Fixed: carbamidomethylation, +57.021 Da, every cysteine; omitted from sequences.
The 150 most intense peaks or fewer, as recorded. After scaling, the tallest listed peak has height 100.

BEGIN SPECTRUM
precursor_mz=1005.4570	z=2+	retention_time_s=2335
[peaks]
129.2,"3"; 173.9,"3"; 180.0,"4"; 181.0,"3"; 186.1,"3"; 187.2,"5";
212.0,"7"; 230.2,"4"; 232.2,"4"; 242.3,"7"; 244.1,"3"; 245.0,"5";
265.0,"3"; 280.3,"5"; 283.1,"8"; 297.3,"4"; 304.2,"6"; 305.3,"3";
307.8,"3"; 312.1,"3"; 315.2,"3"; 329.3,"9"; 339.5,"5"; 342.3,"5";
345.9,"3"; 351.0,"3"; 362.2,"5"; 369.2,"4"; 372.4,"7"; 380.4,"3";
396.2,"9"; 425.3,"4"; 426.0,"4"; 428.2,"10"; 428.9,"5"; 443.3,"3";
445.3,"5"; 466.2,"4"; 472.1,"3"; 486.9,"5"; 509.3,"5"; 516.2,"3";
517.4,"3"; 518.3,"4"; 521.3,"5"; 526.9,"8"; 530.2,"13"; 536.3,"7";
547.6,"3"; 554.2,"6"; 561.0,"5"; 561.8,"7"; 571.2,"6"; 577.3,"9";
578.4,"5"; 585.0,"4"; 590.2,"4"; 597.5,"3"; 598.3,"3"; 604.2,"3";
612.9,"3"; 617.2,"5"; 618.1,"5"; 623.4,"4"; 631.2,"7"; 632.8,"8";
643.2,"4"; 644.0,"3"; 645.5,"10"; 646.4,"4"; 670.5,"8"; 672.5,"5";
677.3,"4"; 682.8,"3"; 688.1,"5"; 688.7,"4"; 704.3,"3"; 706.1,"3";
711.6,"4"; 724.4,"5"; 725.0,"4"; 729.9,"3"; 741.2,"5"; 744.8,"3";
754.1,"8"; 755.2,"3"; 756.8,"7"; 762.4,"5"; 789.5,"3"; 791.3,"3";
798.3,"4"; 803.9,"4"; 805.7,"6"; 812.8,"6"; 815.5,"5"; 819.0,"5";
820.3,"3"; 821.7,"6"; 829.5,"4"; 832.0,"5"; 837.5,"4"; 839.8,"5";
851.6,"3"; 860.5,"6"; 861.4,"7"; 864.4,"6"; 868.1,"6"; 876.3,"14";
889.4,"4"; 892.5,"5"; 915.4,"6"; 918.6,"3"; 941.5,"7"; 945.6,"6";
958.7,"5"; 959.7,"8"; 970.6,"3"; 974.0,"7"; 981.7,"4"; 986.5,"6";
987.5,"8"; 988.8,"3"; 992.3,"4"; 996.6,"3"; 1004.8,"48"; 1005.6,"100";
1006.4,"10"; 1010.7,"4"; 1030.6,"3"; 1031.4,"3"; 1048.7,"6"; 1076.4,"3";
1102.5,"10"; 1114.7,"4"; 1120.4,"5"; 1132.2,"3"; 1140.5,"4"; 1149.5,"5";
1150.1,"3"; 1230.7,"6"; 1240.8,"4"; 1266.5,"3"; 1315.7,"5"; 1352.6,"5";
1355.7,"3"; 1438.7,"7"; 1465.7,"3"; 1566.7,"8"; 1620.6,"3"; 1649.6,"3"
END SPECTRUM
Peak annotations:
ion	m/z
b2	129.2
b3	230.2
y2	304.2
a4	315.2
b5-H2O	396.2
a6	443.3
y4	530.2
b7-H2O	554.2
y5	631.2
y6	762.4
b10	861.4
y8	876.3
y19++	941.5
parent-H2O++	996.6
y11	1149.5
y14	1438.7
y17-H2O	1649.6
Peptide: GATIAGTSTTTGDGGMTPEER
Probability: 0.50
Could also be: GATLAGTSTTTGDGGMTPEER, probability 0.50
Leucine and isoleucine cannot be told apart here.
Measured neutral mass: 2008.899 Da

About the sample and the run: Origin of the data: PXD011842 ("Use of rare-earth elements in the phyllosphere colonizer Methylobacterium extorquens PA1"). Organism of origin: Methylorubrum extorquens PA1. Sample conditions: strain: PA1; material: bacterial cells; setting: in planta (Arabidopsis thaliana phyllosphere). Digestion was done with trypsin. MS instrument: Orbitrap Fusion | fragmentation: HCD. The fragment scans are low resolution (about ±0.5 m/z).